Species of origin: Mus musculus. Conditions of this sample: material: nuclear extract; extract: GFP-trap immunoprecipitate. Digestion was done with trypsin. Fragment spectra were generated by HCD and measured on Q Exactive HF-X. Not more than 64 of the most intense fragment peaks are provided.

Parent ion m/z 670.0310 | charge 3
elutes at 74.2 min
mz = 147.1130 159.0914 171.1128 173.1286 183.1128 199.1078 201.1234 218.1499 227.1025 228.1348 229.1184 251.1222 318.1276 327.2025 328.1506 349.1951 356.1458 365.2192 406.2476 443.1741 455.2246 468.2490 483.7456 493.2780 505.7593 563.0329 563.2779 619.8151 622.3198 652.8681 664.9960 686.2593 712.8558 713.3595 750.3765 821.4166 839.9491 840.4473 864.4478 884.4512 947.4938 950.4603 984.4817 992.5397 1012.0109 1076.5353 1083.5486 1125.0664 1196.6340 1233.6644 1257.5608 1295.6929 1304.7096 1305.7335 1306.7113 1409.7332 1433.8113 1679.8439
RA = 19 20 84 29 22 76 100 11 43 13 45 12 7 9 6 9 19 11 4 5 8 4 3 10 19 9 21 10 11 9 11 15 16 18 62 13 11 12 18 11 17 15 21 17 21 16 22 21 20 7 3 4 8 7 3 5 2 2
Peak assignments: y1 (147.11), y3 (406.25), y7 (750.38), y8 (821.42), y9 (984.48), y10 (1083.55), y11 (1196.63), y12 (1295.69), y13 (1409.73), b2 (201.12), b2-18 (183.11), b5-18 (468.25), a2 (173.13), internal VLN (327.20)
First choice: VTEGVLNVIVYASAADKMK [almost certain]
Modified residues: none; Chemical formula: C89H150N22O28S; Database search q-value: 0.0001; From protein: RNA-binding protein 47 (Rbm47, Q91WT8); Neutral mass: 2007.071 Da
Probable co-eluting peptide: VEPTPEESQDMKALQKELEQFAK/4 at m/z 669.59, with y2 (218.15), b2 (229.12), y3 (365.22), y4 (493.28), y5 (622.32), y7 (864.45), y8 (992.54)